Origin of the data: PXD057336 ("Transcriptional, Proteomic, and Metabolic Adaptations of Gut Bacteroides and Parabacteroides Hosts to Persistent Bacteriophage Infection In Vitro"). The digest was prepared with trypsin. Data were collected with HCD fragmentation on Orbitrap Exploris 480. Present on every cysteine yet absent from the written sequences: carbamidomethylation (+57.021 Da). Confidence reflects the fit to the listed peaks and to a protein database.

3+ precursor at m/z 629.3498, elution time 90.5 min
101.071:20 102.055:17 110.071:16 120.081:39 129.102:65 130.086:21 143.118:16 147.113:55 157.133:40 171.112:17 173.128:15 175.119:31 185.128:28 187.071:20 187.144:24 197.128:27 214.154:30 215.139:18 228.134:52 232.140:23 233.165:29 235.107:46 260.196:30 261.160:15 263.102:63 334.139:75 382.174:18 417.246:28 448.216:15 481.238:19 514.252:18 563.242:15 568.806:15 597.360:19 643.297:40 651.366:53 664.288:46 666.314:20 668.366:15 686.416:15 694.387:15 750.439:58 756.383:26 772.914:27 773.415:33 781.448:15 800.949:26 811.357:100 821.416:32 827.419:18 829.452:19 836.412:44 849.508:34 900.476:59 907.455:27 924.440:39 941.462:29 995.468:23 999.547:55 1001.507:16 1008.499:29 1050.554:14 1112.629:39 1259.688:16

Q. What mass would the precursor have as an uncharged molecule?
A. It is 1885.028 Da, since (m/z − 1.00728) × 3 gives that value.

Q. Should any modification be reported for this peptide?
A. None.

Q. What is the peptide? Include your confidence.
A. EGVNVKPDPTVVYDILK
Estimated probability: 99%

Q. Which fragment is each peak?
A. 147.113 -> y1+ +K | 260.196 -> y2+ +L | 187.144 -> y3++ +I | 651.366 -> y5+ +YD | 750.439 -> y6+ +V | 849.508 -> y7+ +V | 1259.688 -> y11+ | 800.949 -> y14++ +NVK | 187.071 -> b2+ +EG | 568.806 -> b11++ | 129.102 -> y1-H2O+ | 130.086 -> y1-NH3+ | 382.174 -> b4-H2O+ | 481.238 -> b5-H2O+ | 821.416 -> b8-H2O+ | 102.055 -> a1+
Probably co-isolated: DFALFTDTDGR, charge 2, m/z 629.29; its peaks: 175.119 -> y1+ | 232.140 -> y2+ | 263.102 -> b2+ | 334.139 -> b3+ | 448.216 -> y4+ | 563.242 -> y5+ | 664.288 -> y6+ | 811.357 -> y7+ | 924.440 -> y8+